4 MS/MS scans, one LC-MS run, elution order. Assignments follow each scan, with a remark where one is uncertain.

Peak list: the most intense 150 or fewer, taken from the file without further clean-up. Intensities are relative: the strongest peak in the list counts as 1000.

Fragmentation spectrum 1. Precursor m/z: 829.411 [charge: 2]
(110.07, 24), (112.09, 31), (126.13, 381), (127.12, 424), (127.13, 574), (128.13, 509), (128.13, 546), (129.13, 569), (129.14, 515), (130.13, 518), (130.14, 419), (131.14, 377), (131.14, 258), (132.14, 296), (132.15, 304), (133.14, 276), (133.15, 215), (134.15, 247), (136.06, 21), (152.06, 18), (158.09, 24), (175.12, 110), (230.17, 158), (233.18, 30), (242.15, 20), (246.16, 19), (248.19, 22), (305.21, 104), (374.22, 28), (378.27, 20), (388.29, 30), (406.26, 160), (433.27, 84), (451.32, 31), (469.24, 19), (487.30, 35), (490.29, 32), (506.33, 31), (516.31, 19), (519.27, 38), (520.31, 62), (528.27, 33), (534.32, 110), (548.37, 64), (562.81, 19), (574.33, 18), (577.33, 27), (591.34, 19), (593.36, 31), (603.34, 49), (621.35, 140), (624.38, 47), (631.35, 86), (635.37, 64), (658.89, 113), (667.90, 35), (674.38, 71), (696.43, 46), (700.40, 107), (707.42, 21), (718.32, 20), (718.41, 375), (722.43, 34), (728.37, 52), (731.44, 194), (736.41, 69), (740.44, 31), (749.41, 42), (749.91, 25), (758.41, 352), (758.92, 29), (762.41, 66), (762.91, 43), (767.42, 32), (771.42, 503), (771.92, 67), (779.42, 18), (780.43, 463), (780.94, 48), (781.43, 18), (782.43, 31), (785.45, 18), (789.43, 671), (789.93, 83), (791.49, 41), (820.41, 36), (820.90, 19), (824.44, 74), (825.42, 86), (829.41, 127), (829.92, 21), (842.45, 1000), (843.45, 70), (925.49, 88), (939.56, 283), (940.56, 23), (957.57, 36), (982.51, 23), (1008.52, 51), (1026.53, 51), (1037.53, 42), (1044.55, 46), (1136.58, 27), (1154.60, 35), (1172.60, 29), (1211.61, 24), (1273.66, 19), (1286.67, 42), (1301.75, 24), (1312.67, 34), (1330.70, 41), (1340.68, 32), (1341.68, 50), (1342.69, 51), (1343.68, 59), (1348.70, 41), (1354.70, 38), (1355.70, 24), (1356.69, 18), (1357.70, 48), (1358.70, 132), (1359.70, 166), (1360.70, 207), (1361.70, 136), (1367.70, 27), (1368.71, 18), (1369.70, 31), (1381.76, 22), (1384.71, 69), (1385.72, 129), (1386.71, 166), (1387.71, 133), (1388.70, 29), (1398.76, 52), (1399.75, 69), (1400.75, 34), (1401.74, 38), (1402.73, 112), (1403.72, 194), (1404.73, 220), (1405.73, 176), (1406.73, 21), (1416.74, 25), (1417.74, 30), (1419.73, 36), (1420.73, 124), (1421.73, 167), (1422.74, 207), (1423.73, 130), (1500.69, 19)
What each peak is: 112.09 is immonium R-NH3, 126.13 is reporter, 127.12 is reporter, 127.13 is reporter, 128.13 is reporter, 128.13 is reporter, 129.13 is reporter, 129.14 is reporter, 130.13 is reporter, 130.14 is reporter, 131.14 is reporter, 131.14 is reporter, 132.14 is reporter, 132.15 is reporter, 133.14 is reporter, 133.15 is reporter, 134.15 is reporter, 158.09 is y1-NH3, 175.12 is y1, 246.16 is y2, 305.21 is cleaved tag, 374.22 is y3, 378.27 is a1, 406.26 is b1, 469.24 is int. PNGSL, 487.30 is y4, 506.33 is a2, 516.31 is b2-H2O, 534.32 is b2, 574.33 is y5, 631.35 is y6, 635.37 is b3, 718.41 is b4-H3PO4, 728.37 is y7-NH3, 780.43 is precursor-H3PO4 2+, 780.94 is precursor-H3PO4 2+ 13C, 820.41 is precursor-H2O 2+, 824.44 is y8-H2O, 825.42 is y8-NH3, 829.41 is precursor 2+, 829.92 is precursor 2+ 13C, 842.45 is y8, 843.45 is y8 13C, 925.49 is y9-H3PO4, 1026.53 is y10-H3PO4, 1154.60 is y11-H3PO4
Peptide: [TMTpro]-TQTT[Phospho]PNGSLQAR
How sure: 90%
From protein: Rho GTPase-activating protein 24 (ARHGAP24, Q8N264) | Neutral mass: 1656.807 Da | Order not fixed by the main ion series: P5-N6

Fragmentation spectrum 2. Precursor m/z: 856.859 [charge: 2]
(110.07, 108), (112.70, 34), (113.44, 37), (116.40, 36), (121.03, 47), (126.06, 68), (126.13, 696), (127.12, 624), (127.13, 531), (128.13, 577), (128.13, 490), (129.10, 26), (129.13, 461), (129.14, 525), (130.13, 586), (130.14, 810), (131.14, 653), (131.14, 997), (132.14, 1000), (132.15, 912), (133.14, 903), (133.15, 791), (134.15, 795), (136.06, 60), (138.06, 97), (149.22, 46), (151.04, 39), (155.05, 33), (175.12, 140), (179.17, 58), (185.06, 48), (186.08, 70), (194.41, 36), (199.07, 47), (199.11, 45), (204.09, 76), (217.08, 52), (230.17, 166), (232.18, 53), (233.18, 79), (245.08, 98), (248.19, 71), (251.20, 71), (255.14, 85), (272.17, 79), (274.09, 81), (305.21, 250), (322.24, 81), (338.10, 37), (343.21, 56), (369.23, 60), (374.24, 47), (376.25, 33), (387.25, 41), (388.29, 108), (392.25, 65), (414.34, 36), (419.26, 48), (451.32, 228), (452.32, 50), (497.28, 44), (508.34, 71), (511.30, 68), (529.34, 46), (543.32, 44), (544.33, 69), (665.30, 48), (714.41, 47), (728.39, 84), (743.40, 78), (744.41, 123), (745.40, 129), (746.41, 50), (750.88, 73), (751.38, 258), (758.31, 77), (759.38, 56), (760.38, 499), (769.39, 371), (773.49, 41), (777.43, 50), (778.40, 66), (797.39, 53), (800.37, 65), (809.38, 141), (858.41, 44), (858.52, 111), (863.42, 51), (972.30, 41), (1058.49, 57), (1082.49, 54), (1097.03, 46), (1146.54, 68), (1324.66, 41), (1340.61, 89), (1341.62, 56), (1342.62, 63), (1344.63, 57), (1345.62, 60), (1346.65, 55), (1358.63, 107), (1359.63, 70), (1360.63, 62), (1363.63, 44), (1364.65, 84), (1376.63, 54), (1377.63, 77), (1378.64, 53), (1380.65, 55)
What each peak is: 126.13 is reporter, 127.12 is reporter, 127.13 is reporter, 128.13 is reporter, 128.13 is reporter, 129.13 is reporter, 129.14 is reporter, 130.13 is reporter, 130.14 is reporter, 131.14 is reporter, 131.14 is reporter, 132.14 is reporter, 132.15 is reporter, 133.14 is reporter, 133.15 is reporter, 134.15 is reporter, 175.12 is y1, 255.14 is y2-NH3, 272.17 is y2, 305.21 is cleaved tag, 343.21 is y3, 392.25 is b1, 543.32 is y5, 743.40 is y7
Peptide: [TMTpro]-SS[Phospho]S[Phospho]EDAESLAPR
How sure: 50%
Not ruled out: [TMTpro]-S[Phospho]SS[Phospho]EDAESLAPR [20%]; [TMTpro]-S[Phospho]S[Phospho]SEDAESLAPR [20%]
The site of the modification is ambiguous.
From protein: La-related protein 7 (LARP7, Q4G0J3) | Neutral mass: 1711.703 Da

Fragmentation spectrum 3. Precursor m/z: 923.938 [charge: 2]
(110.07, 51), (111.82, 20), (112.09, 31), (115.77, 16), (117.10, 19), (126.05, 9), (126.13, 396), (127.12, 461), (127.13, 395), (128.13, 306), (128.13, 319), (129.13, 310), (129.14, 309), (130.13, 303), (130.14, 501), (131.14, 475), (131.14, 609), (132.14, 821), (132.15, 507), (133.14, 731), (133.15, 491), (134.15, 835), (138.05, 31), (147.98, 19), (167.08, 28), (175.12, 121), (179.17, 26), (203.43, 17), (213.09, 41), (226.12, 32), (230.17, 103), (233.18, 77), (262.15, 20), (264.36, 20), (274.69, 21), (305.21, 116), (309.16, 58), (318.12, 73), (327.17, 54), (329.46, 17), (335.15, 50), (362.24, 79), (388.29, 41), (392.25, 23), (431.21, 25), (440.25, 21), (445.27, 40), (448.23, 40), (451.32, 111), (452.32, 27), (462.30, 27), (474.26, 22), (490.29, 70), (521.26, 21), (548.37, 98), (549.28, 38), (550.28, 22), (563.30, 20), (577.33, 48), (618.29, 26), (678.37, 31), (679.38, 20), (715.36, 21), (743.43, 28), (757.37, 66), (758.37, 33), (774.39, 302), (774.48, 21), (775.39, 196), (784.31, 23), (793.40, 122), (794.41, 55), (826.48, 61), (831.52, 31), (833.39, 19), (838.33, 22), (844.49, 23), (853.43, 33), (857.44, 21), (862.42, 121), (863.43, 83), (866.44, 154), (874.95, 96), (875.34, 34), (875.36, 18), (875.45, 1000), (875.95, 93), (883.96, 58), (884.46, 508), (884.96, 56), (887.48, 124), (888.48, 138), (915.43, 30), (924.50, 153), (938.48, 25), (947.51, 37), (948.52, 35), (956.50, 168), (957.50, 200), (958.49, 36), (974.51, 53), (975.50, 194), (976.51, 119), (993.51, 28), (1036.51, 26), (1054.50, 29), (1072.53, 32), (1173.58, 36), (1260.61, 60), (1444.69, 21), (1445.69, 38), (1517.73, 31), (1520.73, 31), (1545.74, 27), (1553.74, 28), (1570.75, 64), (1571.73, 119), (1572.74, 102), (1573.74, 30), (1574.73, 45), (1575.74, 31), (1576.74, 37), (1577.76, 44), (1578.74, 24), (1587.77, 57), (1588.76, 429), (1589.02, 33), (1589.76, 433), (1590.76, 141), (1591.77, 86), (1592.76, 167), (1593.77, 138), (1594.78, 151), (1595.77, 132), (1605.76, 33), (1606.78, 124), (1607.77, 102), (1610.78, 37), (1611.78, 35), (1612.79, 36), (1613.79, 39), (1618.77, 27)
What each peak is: 112.09 is immonium R-NH3, 126.13 is reporter, 127.12 is reporter, 127.13 is reporter, 128.13 is reporter, 128.13 is reporter, 129.13 is reporter, 129.14 is reporter, 130.13 is reporter, 130.14 is reporter, 131.14 is reporter, 131.14 is reporter, 132.14 is reporter, 132.15 is reporter, 133.14 is reporter, 133.15 is reporter, 134.15 is reporter, 175.12 is y1, 305.21 is cleaved tag, 309.16 is int. PQT-H2O, 318.12 is y2-NH3, 327.17 is int. PQT, 335.15 is y2, 362.24 is b1, 431.21 is y3-NH3, 440.25 is int. LPQT, 448.23 is y3, 462.30 is a2, 490.29 is b2, 549.28 is y4, 550.28 is y4 13C, 577.33 is b3, 678.37 is b4, 679.38 is b4 13C, 757.37 is y6-NH3, 774.39 is y6, 775.39 is y6 13C, 793.40 is b5, 794.41 is b5 13C, 862.42 is b6-H3PO4, 863.43 is b6-H3PO4 13C, 874.95 is precursor-H3PO4 2+, 887.48 is y7, 888.48 is y7 13C, 915.43 is precursor-NH3 2+, 956.50 is y8-H3PO4, 957.50 is y8-H3PO4 13C, 975.50 is b7-H3PO4, 976.51 is b7-H3PO4 13C
Peptide: [TMTpro]-GQSTDS[Phospho]LPQTIC[Carbamidomethyl]R
How sure: 99%
From protein: FERM domain-containing protein 6 (FRMD6, Q96NE9) | Neutral mass: 1845.861 Da | Order not fixed by the main ion series: P8-Q9

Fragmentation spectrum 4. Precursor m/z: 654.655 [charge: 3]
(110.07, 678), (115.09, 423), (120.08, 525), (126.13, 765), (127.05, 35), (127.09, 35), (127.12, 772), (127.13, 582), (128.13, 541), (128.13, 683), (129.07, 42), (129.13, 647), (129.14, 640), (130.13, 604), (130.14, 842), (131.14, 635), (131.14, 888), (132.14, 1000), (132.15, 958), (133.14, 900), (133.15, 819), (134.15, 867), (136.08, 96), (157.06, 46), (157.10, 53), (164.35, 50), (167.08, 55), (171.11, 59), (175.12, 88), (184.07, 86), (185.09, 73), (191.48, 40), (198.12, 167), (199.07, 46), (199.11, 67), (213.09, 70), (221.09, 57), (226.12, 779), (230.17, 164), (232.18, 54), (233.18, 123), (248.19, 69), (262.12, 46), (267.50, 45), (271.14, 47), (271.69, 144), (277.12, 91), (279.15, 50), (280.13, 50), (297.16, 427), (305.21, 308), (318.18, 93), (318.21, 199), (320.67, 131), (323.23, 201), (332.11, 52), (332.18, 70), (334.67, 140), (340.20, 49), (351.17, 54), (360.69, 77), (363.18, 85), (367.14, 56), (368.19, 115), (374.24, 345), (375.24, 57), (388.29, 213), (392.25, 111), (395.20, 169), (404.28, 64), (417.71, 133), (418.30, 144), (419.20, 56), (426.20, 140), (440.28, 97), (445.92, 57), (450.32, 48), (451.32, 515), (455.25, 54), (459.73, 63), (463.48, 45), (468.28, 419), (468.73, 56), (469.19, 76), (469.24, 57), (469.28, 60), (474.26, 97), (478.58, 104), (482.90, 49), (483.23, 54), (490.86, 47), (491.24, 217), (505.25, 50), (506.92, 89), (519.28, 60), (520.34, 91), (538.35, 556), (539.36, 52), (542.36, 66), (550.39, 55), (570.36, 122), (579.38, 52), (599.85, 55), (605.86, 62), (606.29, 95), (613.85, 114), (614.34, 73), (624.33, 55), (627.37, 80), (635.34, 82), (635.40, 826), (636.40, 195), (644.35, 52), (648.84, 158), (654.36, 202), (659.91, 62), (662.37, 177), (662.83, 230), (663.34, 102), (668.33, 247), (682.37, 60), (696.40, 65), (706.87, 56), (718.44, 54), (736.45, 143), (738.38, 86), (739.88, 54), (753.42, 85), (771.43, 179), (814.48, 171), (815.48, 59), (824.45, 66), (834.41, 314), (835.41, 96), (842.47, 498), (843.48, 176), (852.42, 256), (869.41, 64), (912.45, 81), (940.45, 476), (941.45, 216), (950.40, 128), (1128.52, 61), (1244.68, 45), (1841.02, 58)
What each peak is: 120.08 is immonium F, 126.13 is reporter, 127.12 is reporter, 127.13 is reporter, 128.13 is reporter, 128.13 is reporter, 129.13 is reporter, 129.14 is reporter, 130.13 is reporter, 130.14 is reporter, 131.14 is reporter, 131.14 is reporter, 132.14 is reporter, 132.15 is reporter, 133.14 is reporter, 133.15 is reporter, 134.15 is reporter, 136.08 is immonium Y, 305.21 is cleaved tag, 318.21 is y3 2+, 440.28 is a1, 451.32 is y1, 468.28 is b1, 520.34 is y2-H2O, 538.35 is y2, 539.36 is y2 13C, 624.33 is b3-H3PO4, 635.40 is y3, 636.40 is y3 13C, 718.44 is y4-H2O, 736.45 is y4, 738.38 is b5-H3PO4, 852.42 is b6-H3PO4, 950.40 is b6, 1128.52 is b8-H3PO4
Peptide: [TMTpro]-YSS[Phospho]GGNFETPSK[TMTpro]
How sure: 65%
Not ruled out: [TMTpro]-YS[Phospho]SGGNFETPSK[TMTpro] [35%]
The site of the modification is ambiguous.
From protein: Occludin (OCLN, Q16625) | Neutral mass: 1960.943 Da

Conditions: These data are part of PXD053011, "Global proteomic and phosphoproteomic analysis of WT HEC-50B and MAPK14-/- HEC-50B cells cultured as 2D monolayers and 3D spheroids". Biological source: Homo sapiens. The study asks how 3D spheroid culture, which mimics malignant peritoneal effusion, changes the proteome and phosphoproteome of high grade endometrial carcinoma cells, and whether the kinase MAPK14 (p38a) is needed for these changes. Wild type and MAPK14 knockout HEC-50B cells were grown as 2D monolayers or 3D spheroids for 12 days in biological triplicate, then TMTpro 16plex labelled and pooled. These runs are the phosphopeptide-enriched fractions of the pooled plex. Sample conditions: strain: HEC-50B; material: cells; time: 12 days culture; extract: phosphopeptides (Fe-NTA enrichment); mixed conditions: wild type and MAPK14 knockout, 2D monolayer and 3D spheroid; fraction: 1. The proteins had been digested by trypsin. Peptides were fragmented with HCD and the spectra were recorded on Orbitrap Exploris 480.